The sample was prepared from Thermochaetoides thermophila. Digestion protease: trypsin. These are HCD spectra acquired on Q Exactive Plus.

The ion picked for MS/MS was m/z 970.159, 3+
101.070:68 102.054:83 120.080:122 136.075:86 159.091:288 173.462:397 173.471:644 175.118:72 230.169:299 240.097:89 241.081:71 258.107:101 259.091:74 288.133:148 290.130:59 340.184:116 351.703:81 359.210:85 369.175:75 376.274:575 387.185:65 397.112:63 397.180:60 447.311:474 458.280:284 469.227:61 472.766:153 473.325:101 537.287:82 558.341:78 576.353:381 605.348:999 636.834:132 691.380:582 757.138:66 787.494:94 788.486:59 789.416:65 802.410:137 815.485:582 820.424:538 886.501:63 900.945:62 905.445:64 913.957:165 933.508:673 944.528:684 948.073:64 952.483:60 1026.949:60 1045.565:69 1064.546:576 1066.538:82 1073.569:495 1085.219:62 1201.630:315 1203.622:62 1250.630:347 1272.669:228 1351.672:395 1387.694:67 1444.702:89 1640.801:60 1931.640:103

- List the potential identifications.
  [+229.1629]-EVFPLEEQAN[+0.9840]GLTWMLEDEAK[+229.1629]
Assignment confidence: 98%

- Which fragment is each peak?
  b3 = 605.348 | b6 = 944.528 | y6 = 933.508 | y4 = 691.380 | b5 = 815.485 | y7 = 1064.546 | y1 = 376.274 | y5 = 820.424 | b7 = 1073.569 | y2 = 447.311 | y9 = 1351.672 | y3 = 576.353 | y8 = 1250.630 | b8 = 1201.630 | whole tag = 230.169 | imm(W) = 159.091 | b2 = 458.280 | b9 = 1272.669 | int. TW = 288.133 | y5-H2O = 802.410 | imm(F) = 120.080 | int. PLE = 340.184 | int. EQ = 258.107 | a5 = 787.494 | int. EQ-H2O = 240.097 | b11 = 1444.702 | b1 = 359.210 | imm(E) = 102.054 | y3-H2O = 558.341 | int. EE = 259.091 | int. EE-H2O = 241.081 | imm(Q) = 101.070 | b10 = 1387.694 | int. N[+0.9840]GLT = 387.185 | int. PLEE = 469.227

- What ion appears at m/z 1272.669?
  At m/z 1272.669: b9, corresponding to the first 9 residues (EVFPLEEQA), charge 1+.